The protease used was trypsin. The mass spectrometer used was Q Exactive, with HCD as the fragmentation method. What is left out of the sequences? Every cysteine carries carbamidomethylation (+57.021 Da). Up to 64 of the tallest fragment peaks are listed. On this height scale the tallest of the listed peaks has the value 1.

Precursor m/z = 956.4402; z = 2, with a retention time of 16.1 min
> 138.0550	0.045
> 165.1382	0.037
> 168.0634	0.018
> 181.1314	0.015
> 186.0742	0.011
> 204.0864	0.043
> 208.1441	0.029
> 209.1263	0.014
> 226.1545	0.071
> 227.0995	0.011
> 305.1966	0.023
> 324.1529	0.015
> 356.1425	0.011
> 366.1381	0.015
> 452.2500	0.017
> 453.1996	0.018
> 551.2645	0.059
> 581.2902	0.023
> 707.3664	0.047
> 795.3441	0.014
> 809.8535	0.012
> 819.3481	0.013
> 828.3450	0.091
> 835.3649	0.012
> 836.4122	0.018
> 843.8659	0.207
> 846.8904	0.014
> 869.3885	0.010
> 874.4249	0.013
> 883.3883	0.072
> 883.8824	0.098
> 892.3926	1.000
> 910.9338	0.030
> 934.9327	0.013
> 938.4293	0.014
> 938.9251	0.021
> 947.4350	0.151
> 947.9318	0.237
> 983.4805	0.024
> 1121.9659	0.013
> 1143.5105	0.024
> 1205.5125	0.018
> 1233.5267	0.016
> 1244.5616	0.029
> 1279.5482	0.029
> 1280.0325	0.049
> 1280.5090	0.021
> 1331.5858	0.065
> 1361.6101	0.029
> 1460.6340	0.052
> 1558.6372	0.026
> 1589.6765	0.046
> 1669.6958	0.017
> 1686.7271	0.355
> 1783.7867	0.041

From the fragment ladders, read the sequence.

At charge 2+, a precursor m/z of 956.4402 gives a neutral mass of 1910.866 Da.

Reading from the C-terminal end, the y series starts at water plus a proton (19.018):
y(n) 551.2645: +532.2467 = a gap, not read here
y(n) 707.3664: +156.1019 = R
y(n) 836.4122: +129.0458 = E
y(n) 983.4805: +147.0683 = F
y(n) 1143.5105: +160.0300 = C(+57.02)
y(n) 1244.5616: +101.0511 = T
y(n) 1331.5858: +87.0242 = S
y(n) 1460.6340: +129.0482 = E
y(n) 1589.6765: +129.0425 = E
y(n) 1686.7271: +97.0506 = P
y(n) 1783.7867: +97.0596 = P
Last y ion to MH+: 128.09 = K

The b series goes from the N-terminus, and its starting value is a proton (1.007):
b2 226.1545: +225.1472 = a gap that could be K + P
b4 452.2500: +226.0955 = a gap that could be E + P
b5 581.2902: +129.0402 = E
b(n) 1205.5125: +624.2223 = a gap, not read here
b(n) 1361.6101: +156.0976 = R
Step from the final b ion to the whole peptide (MH+ - H2O): 532.25 = a gap, not read here

That gives KPPEESTCFER[532.2467 Da]; these steps do not settle the rest.

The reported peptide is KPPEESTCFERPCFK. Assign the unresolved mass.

The gap of 532.2467 is PC[+57.0215]FK, calculated 532.247.
Its calculated mass is 1910.866 Da, and the precursor gives 1910.866.

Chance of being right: 99%
Fragment matches:
b2-H2O: 208.1441
b2-NH3: 209.1263
b2: 226.1545
b3-H2O: 305.1966
internal PPE: 324.1529
internal PEE: 356.1425
b4: 452.2500
internal PPEE: 453.1996
y4: 551.2645
b5: 581.2902
y5: 707.3664
y12 2+: 795.3441
b13 2+: 809.8535
y6: 836.4122
y13 2+: 843.8659
b14 2+: 883.3883
y14-NH3 2+: 883.8824
y14 2+: 892.3926
precursor-H2O 2+: 947.4350
precursor-NH3 2+: 947.9318
y7: 983.4805
y8: 1143.5105
b10: 1205.5125
y9: 1244.5616
y10: 1331.5858
b11: 1361.6101
y11: 1460.6340
y12: 1589.6765
y13-NH3: 1669.6958
y13: 1686.7271
y14: 1783.7867